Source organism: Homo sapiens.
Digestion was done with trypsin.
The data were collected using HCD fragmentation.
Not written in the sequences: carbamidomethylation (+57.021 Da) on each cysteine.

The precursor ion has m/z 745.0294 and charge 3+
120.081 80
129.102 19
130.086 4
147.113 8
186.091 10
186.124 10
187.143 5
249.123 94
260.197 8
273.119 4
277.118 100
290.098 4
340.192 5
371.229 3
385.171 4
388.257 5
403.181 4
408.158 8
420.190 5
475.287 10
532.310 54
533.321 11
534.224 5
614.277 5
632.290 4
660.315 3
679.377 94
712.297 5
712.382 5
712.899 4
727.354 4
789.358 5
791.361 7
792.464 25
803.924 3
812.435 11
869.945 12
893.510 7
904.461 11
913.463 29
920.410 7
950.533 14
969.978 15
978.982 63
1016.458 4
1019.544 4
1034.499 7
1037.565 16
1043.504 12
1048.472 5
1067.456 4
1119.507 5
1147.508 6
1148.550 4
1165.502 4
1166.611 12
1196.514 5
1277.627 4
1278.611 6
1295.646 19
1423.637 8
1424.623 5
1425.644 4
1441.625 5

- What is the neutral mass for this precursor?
  Neutral mass = 3 × (m/z − 1.00728) = 2232.066 Da.

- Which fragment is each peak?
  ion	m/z
y1+ +K	147.113
y2+ +I	260.197
y3+ +Q	388.257
y4+ +S	475.287
y5+ +G	532.310
y6+ +F	679.377
y6++	340.192
y7+ +I	792.464
y8+ +T	893.510
y9+ +G	950.533
y10+ +S	1037.565
y11+ +E	1166.611
y12+ +E	1295.646
y13++ +K	712.382
y15++ +SL	812.435
y16++ +D	869.945
y17++ +S	913.463
y18++ +M	978.982
y19++ +E	1043.504
b2+ +FE	277.118
b3+ +M	408.158
b10+	1196.514
b13+ +SGT	1441.625
y1-H2O+	129.102
y1-NH3+	130.086
y3-NH3+	371.229
y10-H2O+	1019.544
y12-H2O+	1277.627
y12-NH3+	1278.611
y15-NH3++	803.924
y17-H2O++	904.461
y18-H2O++	969.978
y19-H2O++	1034.499
b8-H2O+	920.410
b13-H2O++	712.297
a2+	249.123
GSQ internal	273.119
SDS internal	290.098
SDSL internal	403.181
FGSQ internal	420.190
immonium F	120.081

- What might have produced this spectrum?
  FEMSDSLKEESGTIFGSQIK - 99%

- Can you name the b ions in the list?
  b2, b3, b10 and b13.